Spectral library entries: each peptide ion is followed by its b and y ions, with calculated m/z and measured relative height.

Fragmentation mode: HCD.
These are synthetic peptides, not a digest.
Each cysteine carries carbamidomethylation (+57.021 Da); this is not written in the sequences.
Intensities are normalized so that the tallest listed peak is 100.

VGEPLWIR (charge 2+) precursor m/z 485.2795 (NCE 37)
157.097	30	b2
175.119	20	y1
286.140	4	b3
288.203	15	y2
342.713	11	y5++
474.282	37	y3
587.366	27	y4
684.419	100	y5
795.440	3	b7
813.462	6	y6
870.483	44	y7

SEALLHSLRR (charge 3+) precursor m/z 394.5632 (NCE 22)
175.119	2	y1
217.082	23	b2
288.119	5	b3
334.701	4	y5++
391.243	13	y6++
447.785	17	y7++
483.304	100	y8++
547.825	8	y9++

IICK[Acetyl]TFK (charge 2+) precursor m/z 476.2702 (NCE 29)
147.113	8	y1
227.175	10	b2
294.181	5	y2
363.186	5	y5++
387.206	2	b3
395.229	11	y3
419.728	34	y6++
565.334	12	y4
725.365	100	y5
838.449	36	y6

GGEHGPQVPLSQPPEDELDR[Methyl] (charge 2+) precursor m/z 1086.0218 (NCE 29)
189.135	18	y1
381.152	15	b4
438.173	24	b5
546.288	16	y4
661.315	4	y5
663.284	16	b7
762.353	100	b8
867.439	4	y15++
895.950	14	y16++
964.479	21	y17++
972.490	10	b10
984.463	65	y8
1112.522	4	y9
1187.580	40	b12
1199.554	6	y10
1409.691	95	y12
1625.755	5	b16
1733.870	6	y15
1790.892	4	y16